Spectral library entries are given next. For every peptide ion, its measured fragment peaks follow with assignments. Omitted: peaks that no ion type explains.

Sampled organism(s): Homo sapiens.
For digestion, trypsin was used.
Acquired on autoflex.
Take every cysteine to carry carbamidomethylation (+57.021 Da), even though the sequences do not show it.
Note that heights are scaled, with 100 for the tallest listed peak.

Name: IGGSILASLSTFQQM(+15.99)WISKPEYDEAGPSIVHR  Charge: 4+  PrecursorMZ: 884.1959
mass=312.179 rel=19 assignment=y2+
mass=315.163 rel=27 assignment=b4+
mass=354.710 rel=29 assignment=y6++
mass=410.239 rel=35 assignment=b5-H2O+
mass=428.247 rel=83 assignment=b5+
mass=513.338 rel=35 assignment=a6+
mass=518.257 rel=16 assignment=int KPEY
mass=523.320 rel=15 assignment=b6-H2O+
mass=541.327 rel=54 assignment=b6+
mass=594.358 rel=31 assignment=b7-H2O+
mass=612.366 rel=66 assignment=b7+
mass=699.399 rel=26 assignment=b8+
mass=708.412 rel=67 assignment=y6+
mass=735.355 rel=26 assignment=y13++
mass=765.436 rel=100 assignment=y7+
mass=790.384 rel=16 assignment=y14-H2O++
mass=794.481 rel=26 assignment=b9-H2O+
mass=799.407 rel=18 assignment=y14++
mass=836.469 rel=23 assignment=y8+
mass=842.923 rel=35 assignment=y15++
mass=899.457 rel=47 assignment=y16++
mass=908.093 rel=35 assignment=y23+++
mass=974.806 rel=55 assignment=y25+++
mass=982.547 rel=15 assignment=b11-H2O+
mass=992.500 rel=48 assignment=y17++
mass=998.481 rel=38 assignment=y26+++
mass=1036.175 rel=34 assignment=y27+++
mass=1080.544 rel=17 assignment=y10+
mass=1130.048 rel=19 assignment=y19++
Certainty: confident, 98%

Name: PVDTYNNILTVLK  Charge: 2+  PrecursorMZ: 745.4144
mass=312.153 rel=49 assignment=b3+
mass=341.219 rel=25 assignment=int NIL
mass=395.193 rel=28 assignment=b4-H2O+
mass=413.208 rel=43 assignment=b4+
mass=690.312 rel=25 assignment=b6+
mass=736.420 rel=34 assignment=prec-H2O++
mass=736.922 rel=47 assignment=prec-H2O++ isotope
mass=889.436 rel=24 assignment=a8+
mass=914.560 rel=100 assignment=y8+
mass=917.424 rel=49 assignment=b8+
mass=1077.638 rel=71 assignment=y9+
mass=1113.553 rel=36 assignment=b10-H2O+
mass=1178.690 rel=35 assignment=y10+
mass=1293.703 rel=70 assignment=y11+
Certainty: confident, 99%